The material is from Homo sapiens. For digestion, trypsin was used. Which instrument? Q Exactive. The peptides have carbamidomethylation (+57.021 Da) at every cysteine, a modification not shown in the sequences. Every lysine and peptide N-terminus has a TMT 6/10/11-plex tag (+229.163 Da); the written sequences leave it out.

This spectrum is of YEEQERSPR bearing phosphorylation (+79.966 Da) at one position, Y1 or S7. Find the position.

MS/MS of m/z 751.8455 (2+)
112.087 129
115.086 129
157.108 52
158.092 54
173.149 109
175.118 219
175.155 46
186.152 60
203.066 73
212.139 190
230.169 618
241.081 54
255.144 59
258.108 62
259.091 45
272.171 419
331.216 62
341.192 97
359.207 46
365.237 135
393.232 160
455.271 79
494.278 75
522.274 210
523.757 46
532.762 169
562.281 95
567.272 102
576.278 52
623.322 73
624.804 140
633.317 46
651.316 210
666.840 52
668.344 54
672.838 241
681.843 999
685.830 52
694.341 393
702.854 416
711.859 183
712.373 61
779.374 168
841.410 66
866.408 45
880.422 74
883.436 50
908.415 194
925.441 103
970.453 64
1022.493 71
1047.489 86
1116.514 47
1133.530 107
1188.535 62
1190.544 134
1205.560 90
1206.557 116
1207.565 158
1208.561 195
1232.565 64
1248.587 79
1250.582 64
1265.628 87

YEEQERS(ph)PR, with S7 as the site. b2 at 522.274, b3 at 651.316 and b5 at 908.415: consistent with S7, not with Y1.

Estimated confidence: confident
What each peak is:
112.087: imm. R-NH3
157.108: y1-H2O
158.092: y1-NH3
175.118: y1
230.169: tag ion
255.144: y2-NH3
272.171: y2
341.192: y3-H3PO4
365.237: a1
393.232: b1
494.278: a2
522.274: b2
523.757: b6-H2O(2+)
532.762: b6(2+)
567.272: b7-H3PO4(2+)
623.322: a3
651.316: b3
702.854: precursor-H3PO4(2+)
779.374: b4
880.422: a5
883.436: y7-H3PO4
908.415: b5
1047.489: b6-NH3
1133.530: b7-H3PO4